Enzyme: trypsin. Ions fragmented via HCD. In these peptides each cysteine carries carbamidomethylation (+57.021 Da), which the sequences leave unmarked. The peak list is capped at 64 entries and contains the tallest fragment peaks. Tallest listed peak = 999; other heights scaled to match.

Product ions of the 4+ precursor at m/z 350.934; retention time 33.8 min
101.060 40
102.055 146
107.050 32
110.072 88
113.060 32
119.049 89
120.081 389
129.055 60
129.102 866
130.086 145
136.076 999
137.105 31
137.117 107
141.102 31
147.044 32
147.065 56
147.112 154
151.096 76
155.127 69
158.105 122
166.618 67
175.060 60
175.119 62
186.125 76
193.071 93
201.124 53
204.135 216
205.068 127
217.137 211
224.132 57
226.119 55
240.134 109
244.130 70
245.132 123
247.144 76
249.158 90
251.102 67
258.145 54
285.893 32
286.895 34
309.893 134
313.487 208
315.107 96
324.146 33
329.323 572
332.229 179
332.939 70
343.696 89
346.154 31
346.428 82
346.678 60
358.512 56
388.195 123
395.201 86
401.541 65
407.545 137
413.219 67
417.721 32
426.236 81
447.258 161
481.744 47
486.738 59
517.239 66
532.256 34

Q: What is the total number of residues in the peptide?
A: The peptide is 11 residues long.

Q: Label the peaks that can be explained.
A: 147.112 -> y1 +K, 204.135 -> y2 +G, 332.229 -> y3 +K, 166.618 -> y3^2, 447.258 -> y4 +N[Deamidated], 224.132 -> y4^2, 426.236 -> y7^2 +FEK, 413.219 -> y10^3 +KEE, 129.102 -> y1-H2O, 130.086 -> y1-NH3, 186.125 -> y2-H2O, 158.105 -> y3-NH3^2, 343.696 -> y6-H2O^2, 417.721 -> y7-NH3^2, 346.428 -> parent-H2O^4, 346.678 -> parent-NH3^4, 102.055 -> imm E, 120.081 -> imm F, 136.076 -> imm Y

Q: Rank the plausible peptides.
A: YKEEFEKN[Deamidated]KGK
P(correct): 99%

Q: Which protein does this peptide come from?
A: LIM and SH3 domain protein 1 (LASP1, Q14847), residues 86 to 96.

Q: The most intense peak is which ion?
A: m/z 136.076 is assigned as imm Y, that is, the immonium ion of tyrosine.